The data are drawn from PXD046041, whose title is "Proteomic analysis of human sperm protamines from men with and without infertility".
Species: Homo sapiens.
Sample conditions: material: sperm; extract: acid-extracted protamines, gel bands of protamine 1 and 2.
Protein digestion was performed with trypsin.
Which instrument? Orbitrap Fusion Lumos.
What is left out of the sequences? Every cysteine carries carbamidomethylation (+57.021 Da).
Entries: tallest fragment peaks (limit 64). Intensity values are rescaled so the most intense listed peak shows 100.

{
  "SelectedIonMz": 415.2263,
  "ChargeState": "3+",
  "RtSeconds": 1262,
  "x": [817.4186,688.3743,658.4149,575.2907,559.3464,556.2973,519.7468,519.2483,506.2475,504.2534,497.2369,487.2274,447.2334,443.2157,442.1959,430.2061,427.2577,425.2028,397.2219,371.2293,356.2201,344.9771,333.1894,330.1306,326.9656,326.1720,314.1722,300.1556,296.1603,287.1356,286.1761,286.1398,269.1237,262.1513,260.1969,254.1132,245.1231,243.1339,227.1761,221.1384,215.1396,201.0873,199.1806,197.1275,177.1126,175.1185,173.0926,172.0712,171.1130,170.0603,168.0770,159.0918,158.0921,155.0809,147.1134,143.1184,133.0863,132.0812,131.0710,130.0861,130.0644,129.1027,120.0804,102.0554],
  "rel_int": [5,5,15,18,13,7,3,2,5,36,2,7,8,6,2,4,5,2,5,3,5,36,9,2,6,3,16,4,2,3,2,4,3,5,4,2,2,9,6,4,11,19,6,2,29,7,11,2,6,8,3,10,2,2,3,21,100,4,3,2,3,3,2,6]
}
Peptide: AEILELAGNASR - 0.99
Modifications: none | Theoretical neutral mass: 1242.6568 Da | Mass error: +0.2 ppm | Intensity explained: 33% | Species: Homo sapiens | Order not shown by the fragments: A1-E2
Peak assignments: 175.1185: y1, 262.1513: y2, 333.1894: y3, 447.2334: y4, 504.2534: y5, 575.2907: y6, 688.3743: y7, 817.4186: y8, 201.0873: b2, 314.1722: b3, 427.2577: b4, 556.2973: b5, 158.0921: y1-NH3, 245.1231: y2-NH3, 430.2061: y4-NH3, 487.2274: y5-NH3, 296.1603: b3-H2O, 173.0926: a2, 286.1761: a3, 356.2201: internal EIL, 102.0554: Imm-E